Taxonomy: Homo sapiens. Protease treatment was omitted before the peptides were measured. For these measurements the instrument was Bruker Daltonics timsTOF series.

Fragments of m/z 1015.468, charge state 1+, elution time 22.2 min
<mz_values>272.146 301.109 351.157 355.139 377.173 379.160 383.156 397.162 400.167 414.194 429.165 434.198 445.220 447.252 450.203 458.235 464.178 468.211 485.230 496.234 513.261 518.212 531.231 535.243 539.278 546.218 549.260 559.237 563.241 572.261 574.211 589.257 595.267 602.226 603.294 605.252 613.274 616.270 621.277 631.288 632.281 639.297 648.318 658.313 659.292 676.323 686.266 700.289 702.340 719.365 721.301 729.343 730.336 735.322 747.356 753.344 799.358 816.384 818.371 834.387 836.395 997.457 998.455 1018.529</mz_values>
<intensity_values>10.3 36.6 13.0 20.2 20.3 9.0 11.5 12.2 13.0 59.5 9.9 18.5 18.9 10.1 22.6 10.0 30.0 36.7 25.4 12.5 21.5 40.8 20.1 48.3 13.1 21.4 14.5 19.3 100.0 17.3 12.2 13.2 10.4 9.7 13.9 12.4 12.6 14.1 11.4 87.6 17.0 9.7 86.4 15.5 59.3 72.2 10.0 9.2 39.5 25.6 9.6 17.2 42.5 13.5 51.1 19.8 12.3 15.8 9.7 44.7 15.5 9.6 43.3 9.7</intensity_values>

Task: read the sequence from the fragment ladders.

For the precursor at m/z 1015.468 in charge state 1+, the neutral mass is 1014.461 Da.

b ions in order from the N-terminus, measured from a proton (1.007):
b 377.173: +376.166 = an open gap
b 434.198: +57.025 = G
b 563.241: +129.043 = E
b 676.323: +113.082 = L/I
b 747.356: +71.033 = A
b 834.387: +87.031 = S
Going from the last b ion to the whole peptide (MH+ minus water): 163.07 = Y

Sequence with mass gaps: [gap 376.166]GELASY. Any L could be I.

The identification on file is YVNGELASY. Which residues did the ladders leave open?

376.166: YVN, 376.175 by calculation
Calculated mass 1014.466 Da; observed 1014.461 Da.

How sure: near certain, 99%
Fragment ions:
* 639.297 = y6
* 753.344 = y7 +N
* 377.173 = b3 +YVN
* 434.198 = b4 +G
* 563.241 = b5 +E
* 676.323 = b6 +L
* 747.356 = b7 +A
* 834.387 = b8 +S
* 621.277 = y6-H2O
* 735.322 = y7-H2O
* 546.218 = b5-NH3
* 658.313 = b6-H2O
* 659.292 = b6-NH3
* 729.343 = b7-H2O
* 730.336 = b7-NH3
* 816.384 = b8-H2O
* 535.243 = a5
* 648.318 = a6
* 719.365 = a7
* 997.457 = p-H2O
* 998.455 = p-NH3
* 301.109 = int NGE
* 414.194 = int NGEL